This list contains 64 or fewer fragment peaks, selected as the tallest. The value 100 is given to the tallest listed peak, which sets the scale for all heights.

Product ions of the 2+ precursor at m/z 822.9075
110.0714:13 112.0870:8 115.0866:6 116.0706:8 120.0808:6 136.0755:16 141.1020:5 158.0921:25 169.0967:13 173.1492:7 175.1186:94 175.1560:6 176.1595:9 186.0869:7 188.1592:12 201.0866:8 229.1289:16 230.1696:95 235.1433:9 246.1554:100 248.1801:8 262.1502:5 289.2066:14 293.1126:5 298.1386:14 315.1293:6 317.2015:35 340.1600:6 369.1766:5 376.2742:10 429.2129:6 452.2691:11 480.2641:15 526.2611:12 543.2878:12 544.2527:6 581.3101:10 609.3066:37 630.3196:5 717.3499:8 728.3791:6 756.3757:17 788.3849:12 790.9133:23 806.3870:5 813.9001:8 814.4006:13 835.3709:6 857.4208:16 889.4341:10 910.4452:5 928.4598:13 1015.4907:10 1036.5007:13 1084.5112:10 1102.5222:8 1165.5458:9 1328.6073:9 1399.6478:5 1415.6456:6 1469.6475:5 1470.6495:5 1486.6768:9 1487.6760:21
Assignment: (tmt)-SYEFTASSPAEAR
Confidence in the match: very strong, 99%
Not ruled out: nothing close
Modifications: a TMT 6/10/11-plex tag on the N-terminus
Chemical formula: C69[13C]4H110N17[15N]O25
Calculated monoisotopic mass: 1643.7994 Da
Explained intensity: 79%
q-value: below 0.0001
Protein's organism: Mus musculus
Neutral mass: 1643.800 Da
Peaks accounted for: 175.1186 -> y1+, 246.1554 -> y2+, 543.2878 -> y5+, 630.3196 -> y6+, 717.3499 -> y7+, 788.3849 -> y8+, 889.4341 -> y9+, 1036.5007 -> y10+, 1165.5458 -> y11+, 1328.6073 -> y12+, 317.2015 -> b1+, 480.2641 -> b2+, 609.3066 -> b3+, 756.3757 -> b4+, 857.4208 -> b5+, 928.4598 -> b6+, 1015.4907 -> b7+, 1102.5222 -> b8+, 1399.6478 -> b11+, 158.0921 -> y1-NH3+, 229.1289 -> y2-NH3+, 429.2129 -> y4-NH3+, 526.2611 -> y5-NH3+, 910.4452 -> b6-H2O+, 1084.5112 -> b8-H2O+, 289.2066 -> a1+, 452.2691 -> a2+, 581.3101 -> a3+, 728.3791 -> a4+, 813.9001 -> p-H2O++, 141.1020 -> PA-CO internal, 169.0967 -> PA internal, 201.0866 -> AE internal, 293.1126 -> YE internal, 298.1386 -> PAE internal, 369.1766 -> PAEA internal, 112.0870 -> immonium R-NH3, 120.0808 -> immonium F, 136.0755 -> immonium Y, 230.1696 -> intact tag, 814.4006 -> p-H2O++ M+1

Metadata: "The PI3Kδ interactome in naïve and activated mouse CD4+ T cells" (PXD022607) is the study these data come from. Source organism: Mus musculus. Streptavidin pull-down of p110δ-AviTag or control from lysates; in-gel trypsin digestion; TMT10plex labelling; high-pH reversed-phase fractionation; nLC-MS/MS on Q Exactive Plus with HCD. Experimental condition: material: CD4+ T cell blasts; extract: streptavidin affinity purification; mixed: p110δ-AviTag vs control pull-down, unstimulated vs TCR-stimulated. The protease here was trypsin. MS/MS on Q Exactive Plus, fragmentation by HCD.